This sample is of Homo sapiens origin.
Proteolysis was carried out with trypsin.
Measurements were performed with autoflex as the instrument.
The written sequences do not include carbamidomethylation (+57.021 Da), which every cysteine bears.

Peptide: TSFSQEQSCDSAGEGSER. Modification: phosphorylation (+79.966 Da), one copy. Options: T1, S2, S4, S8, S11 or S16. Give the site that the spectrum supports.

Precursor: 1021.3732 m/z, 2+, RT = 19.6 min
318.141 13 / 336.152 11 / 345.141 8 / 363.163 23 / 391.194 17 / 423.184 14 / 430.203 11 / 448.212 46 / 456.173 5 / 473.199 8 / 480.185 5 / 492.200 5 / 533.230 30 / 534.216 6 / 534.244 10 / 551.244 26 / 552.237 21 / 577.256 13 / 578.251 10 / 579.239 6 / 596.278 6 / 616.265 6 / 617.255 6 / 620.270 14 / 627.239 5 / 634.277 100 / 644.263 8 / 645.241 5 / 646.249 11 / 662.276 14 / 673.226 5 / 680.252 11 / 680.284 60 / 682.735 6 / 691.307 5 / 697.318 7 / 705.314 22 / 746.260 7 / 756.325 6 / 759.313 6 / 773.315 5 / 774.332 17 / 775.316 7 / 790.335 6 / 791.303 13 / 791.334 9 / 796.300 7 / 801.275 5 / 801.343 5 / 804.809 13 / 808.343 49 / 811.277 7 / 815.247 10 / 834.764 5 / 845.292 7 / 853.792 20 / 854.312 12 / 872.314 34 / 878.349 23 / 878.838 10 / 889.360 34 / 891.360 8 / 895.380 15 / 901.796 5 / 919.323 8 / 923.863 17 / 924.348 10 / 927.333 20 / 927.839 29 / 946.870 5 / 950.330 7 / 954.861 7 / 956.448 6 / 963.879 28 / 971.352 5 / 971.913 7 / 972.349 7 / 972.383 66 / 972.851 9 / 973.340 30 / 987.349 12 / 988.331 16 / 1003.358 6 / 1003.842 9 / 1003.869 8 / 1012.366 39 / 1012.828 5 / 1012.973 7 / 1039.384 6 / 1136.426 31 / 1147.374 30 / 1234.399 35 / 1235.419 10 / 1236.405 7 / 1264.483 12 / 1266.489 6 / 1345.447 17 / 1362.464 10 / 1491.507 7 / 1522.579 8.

The modification resides on S11; written in full, TSFSQEQSCDS[Phospho]AGEGSER. Localization to S11 is in line with y8 at 872.314, b8 at 895.380 and y10 at 1147.374; localization to S8 is not. The evidence from y4 at 448.212, y6 at 634.277 and y7 at 705.314 fits S11 and not S16. b6 at 680.284, b7 at 808.343 and y11 at 1234.399 can be explained by S11 but not by S4.

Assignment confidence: very strong
Annotated peaks: 318.14 b3-H2O, 336.15 b3, 345.14 internal SQE, 363.16 internal FSQ, 391.19 y3, 423.18 b4, 430.20 y4-H2O, 448.21 y4, 473.20 internal SQEQ, 533.23 b5-H2O, 534.22 b5-NH3, 551.24 b5, 577.26 y5, 616.27 y6-H2O, 617.26 y6-NH3, 634.28 y6, 662.28 b6-H2O, 673.23 y12-NH3 2+, 680.28 b6, 705.31 y7, 746.26 y13 2+, 774.33 y8-H3PO4, 790.34 b7-H2O, 791.33 b7-NH3, 801.28 y14-H2O 2+, 804.81 y15-H3PO4 2+, 808.34 b7, 845.29 y15-NH3 2+, 853.79 y15 2+, 854.31 y8-H2O, 872.31 y8, 878.35 b8-NH3, 889.36 y9-H3PO4, 895.38 b8, 927.33 y16 2+, 927.84 y16 2+ M+1, 972.38 p-H3PO4 2+, 987.35 y9, 1012.37 p-H2O 2+, 1136.43 y11-H3PO4, 1147.37 y10, 1234.40 y11, 1264.48 y12-H3PO4, 1345.45 y12-NH3, 1362.46 y12, 1491.51 y13